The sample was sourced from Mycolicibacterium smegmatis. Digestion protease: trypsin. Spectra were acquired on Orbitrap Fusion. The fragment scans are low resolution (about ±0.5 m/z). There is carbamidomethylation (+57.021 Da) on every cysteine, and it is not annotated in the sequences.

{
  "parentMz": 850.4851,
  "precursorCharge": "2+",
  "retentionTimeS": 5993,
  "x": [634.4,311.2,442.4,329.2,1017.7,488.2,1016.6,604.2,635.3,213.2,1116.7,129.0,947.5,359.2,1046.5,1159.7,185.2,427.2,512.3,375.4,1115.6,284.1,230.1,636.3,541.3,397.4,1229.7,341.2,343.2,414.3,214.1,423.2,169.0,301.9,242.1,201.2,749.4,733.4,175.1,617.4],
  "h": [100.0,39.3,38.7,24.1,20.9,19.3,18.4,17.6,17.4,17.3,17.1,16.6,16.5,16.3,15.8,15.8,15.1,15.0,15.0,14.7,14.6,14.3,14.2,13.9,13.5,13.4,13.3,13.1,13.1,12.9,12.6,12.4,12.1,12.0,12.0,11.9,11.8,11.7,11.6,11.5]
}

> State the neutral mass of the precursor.
In daltons, 1698.956, from (m/z − 1.00728) × 2.

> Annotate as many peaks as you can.
423.2 y3+ | 634.4 y5+ | 733.4 y6+ | 947.5 y8+ | 1046.5 y9+ | 1159.7 y10+ | 201.2 b2+ | 329.2 b3+ | 442.4 b4+ | 541.3 b5+ | 129.0 y1-H2O+ | 617.4 y5-NH3+ | 311.2 b3-H2O+ | 414.3 a4+ | 635.3 y5+ isotope

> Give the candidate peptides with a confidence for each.
1. VTQLVLVDVVPNFEK	confident

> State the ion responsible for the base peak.
The ion observed at m/z 634.4 is y5+. It represents the last 5 residues (PNFEK), charge 1+.